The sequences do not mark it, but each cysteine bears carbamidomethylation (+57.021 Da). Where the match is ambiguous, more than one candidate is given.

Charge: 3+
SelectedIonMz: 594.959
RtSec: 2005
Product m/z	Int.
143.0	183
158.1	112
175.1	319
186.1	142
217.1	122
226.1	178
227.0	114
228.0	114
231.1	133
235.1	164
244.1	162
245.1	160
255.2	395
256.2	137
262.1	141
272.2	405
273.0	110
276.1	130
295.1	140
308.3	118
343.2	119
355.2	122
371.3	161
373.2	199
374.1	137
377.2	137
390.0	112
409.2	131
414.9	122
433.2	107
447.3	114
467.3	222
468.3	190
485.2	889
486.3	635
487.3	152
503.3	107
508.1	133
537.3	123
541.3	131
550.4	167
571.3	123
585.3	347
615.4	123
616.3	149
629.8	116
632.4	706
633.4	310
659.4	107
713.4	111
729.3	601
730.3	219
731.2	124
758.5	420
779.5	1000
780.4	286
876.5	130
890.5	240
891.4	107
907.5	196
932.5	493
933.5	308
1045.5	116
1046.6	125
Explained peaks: 779.5: y6; 485.2: y4; 632.4: y5; 729.3: b6; 272.2: y2; 585.3: y9++; 175.1: y1; 633.4: y5 isotope; 780.4: y6 isotope; 890.5: y7-NH3; 467.3: y4-H2O; 730.3: b6 isotope; 373.2: b3; 907.5: y7; 371.3: y3; 186.1: y3++; 876.5: b7; 355.2: b3-H2O; 217.1: a2; 158.1: y1-NH3; 891.4: y7-NH3 isotope
Suggested sequence: M[Oxidation]PQLQDFQFFNVPR
How sure: 0.99
Other possibilities: none found
PTMs: oxidation on M1 | Explained intensity: 48% | Cleavages seen: 10 of 13 | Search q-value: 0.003 | Protein: Chromatin-remodelling complex ATPase ISWI2 (CHLRE_12g508150v5, Q4JLR9) | Location: 768-781

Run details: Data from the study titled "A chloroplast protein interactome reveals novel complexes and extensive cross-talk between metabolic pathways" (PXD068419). The sample under study is from Chlamydomonas reinhardtii. Recorded for this sample: material: cells; genotype: expressing Venus-3xFLAG-tagged chloroplast protein; treatment: anti-FLAG affinity purification; medium: TP medium, air bubbling, 150 umol photons m-2 s-1 light; extract: FLAG pull-down eluate, in-gel tryptic digest. For digestion, trypsin was used. Instrument of acquisition: Orbitrap Fusion Lumos. MS2 resolution: low (0.5 m/z tolerance).